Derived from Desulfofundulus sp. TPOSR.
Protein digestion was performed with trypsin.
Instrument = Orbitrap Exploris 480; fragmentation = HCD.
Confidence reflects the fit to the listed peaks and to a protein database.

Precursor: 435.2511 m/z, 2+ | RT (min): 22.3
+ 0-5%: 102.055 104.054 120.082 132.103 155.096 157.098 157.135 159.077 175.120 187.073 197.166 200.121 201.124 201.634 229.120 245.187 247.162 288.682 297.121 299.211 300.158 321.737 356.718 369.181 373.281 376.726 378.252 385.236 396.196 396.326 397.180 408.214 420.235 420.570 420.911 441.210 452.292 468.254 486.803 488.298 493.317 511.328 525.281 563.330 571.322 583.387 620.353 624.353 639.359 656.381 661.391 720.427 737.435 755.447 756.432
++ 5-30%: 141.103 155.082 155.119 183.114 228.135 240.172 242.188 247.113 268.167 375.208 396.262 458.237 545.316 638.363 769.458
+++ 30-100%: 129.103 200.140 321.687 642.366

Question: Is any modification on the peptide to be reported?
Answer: Modifications to report: none.

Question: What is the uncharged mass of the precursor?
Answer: 868.488 Da. Working: subtract the proton mass 1.00728 from the m/z, then multiply by 2.

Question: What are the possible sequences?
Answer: NIPGIKPM (99%)

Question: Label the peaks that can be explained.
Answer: 104.054 [immonium M], 155.082 [internal PG], 200.140 [a2], 228.135 [b2], 242.188 [internal IK], 247.113 [y2], 268.167 [internal IPG], 299.211 [internal GIK], 321.687 [y6 2+], 375.208 [y3], 396.262 [internal PGIK], 488.298 [y4], 493.317 [internal PGIKP], 545.316 [y5], 642.366 [y6], 755.447 [y7]